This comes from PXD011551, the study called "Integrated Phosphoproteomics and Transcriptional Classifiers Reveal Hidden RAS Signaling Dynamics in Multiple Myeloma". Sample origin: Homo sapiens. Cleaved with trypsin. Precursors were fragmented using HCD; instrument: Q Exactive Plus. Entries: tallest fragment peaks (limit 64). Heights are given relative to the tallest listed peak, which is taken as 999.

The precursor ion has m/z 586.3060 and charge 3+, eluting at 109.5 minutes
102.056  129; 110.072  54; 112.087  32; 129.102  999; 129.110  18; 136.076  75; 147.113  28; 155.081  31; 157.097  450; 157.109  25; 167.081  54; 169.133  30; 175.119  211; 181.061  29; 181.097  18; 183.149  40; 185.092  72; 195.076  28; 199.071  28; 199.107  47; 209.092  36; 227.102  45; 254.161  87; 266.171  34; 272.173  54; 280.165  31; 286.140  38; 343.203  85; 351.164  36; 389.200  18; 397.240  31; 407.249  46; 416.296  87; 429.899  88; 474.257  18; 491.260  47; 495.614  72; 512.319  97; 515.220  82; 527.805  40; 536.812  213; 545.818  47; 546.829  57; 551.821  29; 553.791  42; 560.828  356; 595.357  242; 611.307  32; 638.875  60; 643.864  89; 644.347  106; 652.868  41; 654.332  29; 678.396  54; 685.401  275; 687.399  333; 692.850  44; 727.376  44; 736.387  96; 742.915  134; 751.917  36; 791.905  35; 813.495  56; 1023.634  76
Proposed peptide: GVEPSPS(ph)PIKPGDIKR, very high
Modifications: phosphorylation on S7 | Molecular formula: C74H126N21O26P | Precursor mass error: +2.3 ppm | Cleavages seen: 8 of 15 | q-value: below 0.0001 | Species: Homo sapiens | Precursor neutral mass: 1755.896 Da
Annotated peaks: 102.056 [immonium E], 112.087 [immonium R-NH3], 129.102 [a2], 155.081 [internal-PG], 157.097 [b2], 157.109 [y1-H2O], 167.081 [internal-PS-H2O], 175.119 [y1], 185.092 [internal-PS], 199.107 [internal-EP-CO], 209.092 [internal-EP-H2O], 227.102 [internal-EP], 286.140 [b3], 343.203 [y6++], 407.249 [y7++], 416.296 [y3], 491.260 [y13+++], 512.319 [y9++], 546.829 [y10-H3PO4++], 595.357 [y11-H3PO4++], 638.875 [y12-H3PO4++], 644.347 [y11++], 685.401 [y6], 687.399 [y13-H3PO4++], 727.376 [y13-H2O++], 736.387 [y13++], 742.915 [b15-H3PO4++], 751.917 [y14-H3PO4++], 791.905 [b15++], 813.495 [y7], 1023.634 [y9]